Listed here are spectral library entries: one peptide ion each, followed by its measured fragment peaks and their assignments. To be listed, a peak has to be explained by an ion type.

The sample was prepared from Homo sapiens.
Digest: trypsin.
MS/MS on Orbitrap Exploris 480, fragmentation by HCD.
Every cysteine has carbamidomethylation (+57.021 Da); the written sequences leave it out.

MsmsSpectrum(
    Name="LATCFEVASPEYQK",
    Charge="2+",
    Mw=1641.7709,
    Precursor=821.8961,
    mz_values=np.array([157.134, 185.129, 258.147, 268.167, 275.173, 286.176, 438.237, 664.332, 751.352, 813.396, 921.468, 1050.509, 1197.583, 1205.555, 1357.628, 1458.686]),
    intensity_values=np.array([24, 41, 17, 23, 16, 22, 37, 100, 79, 19, 86, 92, 89, 30, 28, 16]),
    label=["a2", "b2", "y2-NH3", "b3-H2O", "y2", "b3", "y3", "y5", "y6", "prec-NH3^2", "y8", "y9", "y10", "b11", "y11", "y12"]
)
ID confidence: high, 99%

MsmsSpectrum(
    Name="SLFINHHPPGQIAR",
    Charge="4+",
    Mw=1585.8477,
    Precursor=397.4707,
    mz_values=np.array([158.093, 173.129, 175.119, 201.124, 246.156, 359.243, 361.205, 369.717, 498.268, 544.323, 641.379, 721.403, 738.426, 875.485]),
    intensity_values=np.array([7, 100, 53, 17, 13, 12, 5, 12, 17, 4, 8, 5, 23, 4]),
    label=["y1-NH3", "a2", "y1", "b2", "y2", "y3", "y7-NH3^2", "y7^2", "y9-NH3^2", "y5", "y6", "y7-NH3", "y7", "y8"]
)
ID confidence: high, 99%

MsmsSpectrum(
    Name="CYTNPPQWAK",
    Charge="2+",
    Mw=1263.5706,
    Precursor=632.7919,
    mz_values=np.array([133.043, 136.076, 147.113, 159.092, 201.124, 218.151, 296.107, 323.173, 324.102, 363.702, 404.232, 407.135, 425.149, 509.250, 580.291, 624.283, 629.342, 726.395, 840.439, 941.487]),
    intensity_values=np.array([15, 35, 24, 8, 7, 7, 71, 6, 28, 6, 9, 8, 16, 5, 5, 6, 17, 100, 17, 31]),
    label=["a1", "immonium Y", "y1", "immonium W", "y2-NH3", "y2", "a2", "internal-PPQ", "b2", "y6^2", "y3", "b3-H2O", "b3", "internal-PPQW", "internal-PPQWA", "prec-NH3^2", "y5", "y6", "y7", "y8"]
)
ID confidence: high, 99%